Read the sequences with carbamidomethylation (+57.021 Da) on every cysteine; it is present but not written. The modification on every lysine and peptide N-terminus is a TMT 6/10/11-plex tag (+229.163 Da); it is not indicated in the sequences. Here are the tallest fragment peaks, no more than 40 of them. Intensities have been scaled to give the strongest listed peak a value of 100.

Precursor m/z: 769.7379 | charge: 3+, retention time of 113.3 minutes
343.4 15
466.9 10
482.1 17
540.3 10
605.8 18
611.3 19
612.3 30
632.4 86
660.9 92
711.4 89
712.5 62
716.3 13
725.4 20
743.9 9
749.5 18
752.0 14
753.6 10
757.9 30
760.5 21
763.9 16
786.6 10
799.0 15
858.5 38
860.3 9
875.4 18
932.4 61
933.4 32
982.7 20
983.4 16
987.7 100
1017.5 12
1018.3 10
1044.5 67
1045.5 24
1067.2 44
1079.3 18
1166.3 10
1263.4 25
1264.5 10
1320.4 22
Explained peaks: b7 (987.7); y12++ (660.9); b5 (711.4); y11++ (632.4); b8 (1044.5); y8 (932.4); b18++ (1067.2); b6 (858.5); y8 iso1 (933.4); b4 (612.3); y11 (1263.4); b8 iso1 (1045.5); y12 (1320.4); y18++ (982.7); y13++ (725.4); y5 (611.3); y9 (1079.3); b10-H2O++ (605.8); y7 (875.4); y4 (482.1); precursor-H2O+++ (763.9); y14++ (799.0); b1 (343.4); b17++ (1017.5); y9++ (540.3); y10 (1166.3); y8++ (466.9); y11 iso1 (1264.5)
Possible sequences: {"LPTAVFEGPSFGYTEHAVR": "99%"}
Mods: only the fixed ones
Elemental formula: C104[13C]4H160N25[15N]O30
Calculated mass: 2306.1898 Da
Bond coverage: 14 of 18
Precursor neutral mass: 2306.192 Da
Order not shown by the fragments: P2-A4, Y13-T14, H16-A17

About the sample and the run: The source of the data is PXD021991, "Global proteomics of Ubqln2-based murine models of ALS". Species listed for the study: Homo sapiens and Mus musculus. Recorded for this sample: material: hippocampus; tmt channels: Ubqln2 knockout and wild type littermates mixed; method: TMT10-plex SPS-MS3, Orbitrap Fusion; fraction: 2. The peptides result from digestion with trypsin. MS/MS fragmentation: CID. Fragments were measured at unit resolution, so match them within 0.5 m/z.